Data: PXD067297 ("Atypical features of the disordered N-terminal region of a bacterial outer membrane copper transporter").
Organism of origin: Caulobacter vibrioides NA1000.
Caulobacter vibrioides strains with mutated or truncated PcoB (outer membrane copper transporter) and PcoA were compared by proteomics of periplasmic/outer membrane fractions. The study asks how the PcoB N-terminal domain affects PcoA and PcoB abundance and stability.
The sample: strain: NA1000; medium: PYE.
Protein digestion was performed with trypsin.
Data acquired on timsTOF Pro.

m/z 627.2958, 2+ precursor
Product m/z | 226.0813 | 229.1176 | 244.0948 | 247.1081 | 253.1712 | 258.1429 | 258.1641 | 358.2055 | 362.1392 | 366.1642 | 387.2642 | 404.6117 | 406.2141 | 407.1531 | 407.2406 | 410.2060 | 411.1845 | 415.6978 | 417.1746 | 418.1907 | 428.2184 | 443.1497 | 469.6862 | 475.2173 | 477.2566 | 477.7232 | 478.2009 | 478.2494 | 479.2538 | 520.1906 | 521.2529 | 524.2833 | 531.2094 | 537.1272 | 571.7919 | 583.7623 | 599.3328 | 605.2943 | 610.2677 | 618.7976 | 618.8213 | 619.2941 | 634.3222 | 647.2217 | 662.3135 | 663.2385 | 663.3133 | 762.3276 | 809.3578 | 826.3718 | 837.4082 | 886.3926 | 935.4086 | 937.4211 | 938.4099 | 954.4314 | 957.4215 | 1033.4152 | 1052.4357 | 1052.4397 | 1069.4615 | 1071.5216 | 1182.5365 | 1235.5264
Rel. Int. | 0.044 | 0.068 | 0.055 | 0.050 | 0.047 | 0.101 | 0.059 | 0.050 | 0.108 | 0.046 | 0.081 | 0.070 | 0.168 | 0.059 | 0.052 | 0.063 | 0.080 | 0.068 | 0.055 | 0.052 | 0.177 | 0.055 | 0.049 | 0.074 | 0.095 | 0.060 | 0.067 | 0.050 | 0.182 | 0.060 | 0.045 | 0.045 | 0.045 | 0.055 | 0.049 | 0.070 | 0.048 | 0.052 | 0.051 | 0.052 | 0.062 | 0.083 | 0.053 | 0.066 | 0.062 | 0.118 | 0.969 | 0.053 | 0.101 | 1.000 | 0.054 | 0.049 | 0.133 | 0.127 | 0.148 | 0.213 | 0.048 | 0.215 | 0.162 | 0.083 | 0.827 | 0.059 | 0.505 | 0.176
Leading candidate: ALDQYADAMQK - 99%
Mods: none | Elemental formula: C53H84N14O19S | Precursor mass error: +1.0 ppm | Cleavages seen: 8 of 10 | Protein match: NAD-specific glutamate dehydrogenase GdhZ (gdhZ, A0A0H3C571) | Protein positions: 1302-1312 | Neutral mass: 1252.577 Da | Order taken from the database: M9-K11
Ions assigned:
- int. LD, 229.1176
- int. DQ, 244.0948
- y2-17, 258.1429
- y3, 406.2141
- int. DQY, 407.1531
- b4-18, 410.2060
- b4-17, 411.1845
- b4, 428.2184
- y4, 477.2566
- y8^2+, 477.7232
- a6, 634.3222
- b6, 662.3135
- y6, 663.3133
- y7-17, 809.3578
- y7, 826.3718
- y8-17, 937.4211
- y8, 954.4314
- y9-17, 1052.4357
- y9, 1069.4615
- y10, 1182.5365